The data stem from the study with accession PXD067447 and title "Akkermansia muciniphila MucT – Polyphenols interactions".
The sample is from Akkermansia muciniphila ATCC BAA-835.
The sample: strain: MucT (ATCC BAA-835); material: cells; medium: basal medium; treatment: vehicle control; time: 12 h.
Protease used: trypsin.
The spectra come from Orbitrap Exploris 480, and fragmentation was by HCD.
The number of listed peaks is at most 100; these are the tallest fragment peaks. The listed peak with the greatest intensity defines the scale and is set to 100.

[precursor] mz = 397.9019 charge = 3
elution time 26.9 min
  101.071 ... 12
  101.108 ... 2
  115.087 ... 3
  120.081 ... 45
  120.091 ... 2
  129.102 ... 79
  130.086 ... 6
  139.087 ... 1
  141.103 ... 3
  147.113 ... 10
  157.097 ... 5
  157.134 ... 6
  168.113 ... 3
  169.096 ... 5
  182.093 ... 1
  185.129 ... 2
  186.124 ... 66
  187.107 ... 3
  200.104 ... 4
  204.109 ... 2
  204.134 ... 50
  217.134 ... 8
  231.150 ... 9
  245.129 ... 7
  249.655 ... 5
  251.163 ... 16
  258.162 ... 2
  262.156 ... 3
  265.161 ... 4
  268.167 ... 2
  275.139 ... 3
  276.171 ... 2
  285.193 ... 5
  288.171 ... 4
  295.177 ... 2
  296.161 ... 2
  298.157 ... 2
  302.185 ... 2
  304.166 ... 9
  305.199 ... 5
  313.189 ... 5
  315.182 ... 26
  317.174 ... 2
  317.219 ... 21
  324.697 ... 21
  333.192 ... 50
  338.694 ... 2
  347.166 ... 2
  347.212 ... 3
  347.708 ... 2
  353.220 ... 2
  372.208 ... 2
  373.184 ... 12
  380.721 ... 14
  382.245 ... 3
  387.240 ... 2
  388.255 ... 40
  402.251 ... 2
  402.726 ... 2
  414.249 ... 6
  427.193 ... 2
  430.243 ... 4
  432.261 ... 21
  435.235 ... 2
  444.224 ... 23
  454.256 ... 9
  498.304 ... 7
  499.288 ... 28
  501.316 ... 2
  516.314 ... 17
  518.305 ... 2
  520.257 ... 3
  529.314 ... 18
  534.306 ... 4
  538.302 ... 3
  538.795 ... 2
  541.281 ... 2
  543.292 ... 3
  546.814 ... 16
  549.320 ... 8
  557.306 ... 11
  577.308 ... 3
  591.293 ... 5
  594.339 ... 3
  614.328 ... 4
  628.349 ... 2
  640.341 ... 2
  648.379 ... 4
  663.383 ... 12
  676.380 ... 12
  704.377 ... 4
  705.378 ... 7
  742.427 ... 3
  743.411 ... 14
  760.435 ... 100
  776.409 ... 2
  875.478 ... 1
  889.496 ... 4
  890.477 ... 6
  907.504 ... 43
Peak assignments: 147.113 (y1+), 204.134 (y2+), 317.219 (y3+), 388.255 (y4+), 516.314 (y5+), 663.383 (y6+), 760.435 (y7+), 380.721 (y7++), 907.504 (y8+), 454.256 (y8++), 518.305 (y9++), 546.814 (y10++), 157.097 (b2+), 285.193 (b3+), 432.261 (b4+), 529.314 (b5+), 265.161 (b5++), 676.380 (b6+), 338.694 (b6++), 402.726 (b7++), 875.478 (b8+), 130.086 (y1-NH3+), 186.124 (y2-H2O+), 187.107 (y2-NH3+), 499.288 (y5-NH3+), 743.411 (y7-NH3+), 372.208 (y7-NH3++), 890.477 (y8-NH3+), 538.302 (y10-NH3++), 139.087 (b2-H2O+), 268.167 (b3-NH3+), 414.249 (b4-H2O+), 129.102 (a2+), 501.316 (a5+), 157.134 (AI-CO internal), 185.129 (AI internal), 200.104 (QA internal), 217.134 (FP-CO internal), 245.129 (FP internal), 276.171 (KF internal), 313.189 (QAI internal), 333.192 (GKF internal), 373.184 (PFQ internal), 430.243 (GKFP internal), 444.224 (PFQA internal), 520.257 (FPFQ internal), 557.306 (PFQAI internal), 614.328 (PFQAIG internal), 101.071 (Imm-Q), 101.108 (Imm-K), 120.081 (Imm-F)
Proposed sequence: VGKFPFQAIGK (99%)
Modified residues: none
Formula: C58H90N14O13
Matched intensity: 79%
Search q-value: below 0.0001
Observed mass: 1190.684 Da